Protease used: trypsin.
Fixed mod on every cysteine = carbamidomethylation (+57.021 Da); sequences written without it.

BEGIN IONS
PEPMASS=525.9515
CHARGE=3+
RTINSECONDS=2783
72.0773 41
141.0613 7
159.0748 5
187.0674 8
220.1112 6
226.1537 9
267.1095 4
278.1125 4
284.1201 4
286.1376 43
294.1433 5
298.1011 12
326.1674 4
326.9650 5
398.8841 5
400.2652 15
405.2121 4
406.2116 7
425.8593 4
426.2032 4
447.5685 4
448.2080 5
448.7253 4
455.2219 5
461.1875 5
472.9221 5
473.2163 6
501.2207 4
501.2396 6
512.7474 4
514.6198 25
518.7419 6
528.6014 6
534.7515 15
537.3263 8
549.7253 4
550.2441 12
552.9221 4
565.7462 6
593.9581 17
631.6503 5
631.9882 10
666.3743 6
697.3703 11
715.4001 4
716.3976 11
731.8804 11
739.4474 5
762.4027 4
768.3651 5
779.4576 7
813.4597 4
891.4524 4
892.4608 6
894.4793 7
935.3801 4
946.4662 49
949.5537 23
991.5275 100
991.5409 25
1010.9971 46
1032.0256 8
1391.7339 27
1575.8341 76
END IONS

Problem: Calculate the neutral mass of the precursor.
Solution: Take the m/z, subtract 1.00728, multiply what remains by 3, and you get 1574.833 Da.

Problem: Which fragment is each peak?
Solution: 400.2652 y3 +PKR; 537.3263 y4 +H; 666.3743 y5 +E; 779.4576 y6 +L; 894.4793 y7 +D; 991.5275 y8 +P; 1391.7339 y12; 731.8804 y13 2+ +A; 892.4608 b9-H2O

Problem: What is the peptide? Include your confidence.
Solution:
  LAGETLPDLEHPKR: confident, 99%

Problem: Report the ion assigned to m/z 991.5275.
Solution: That peak, m/z 991.5275, is y8: the last 8 residues (PDLEHPKR), charge 1+.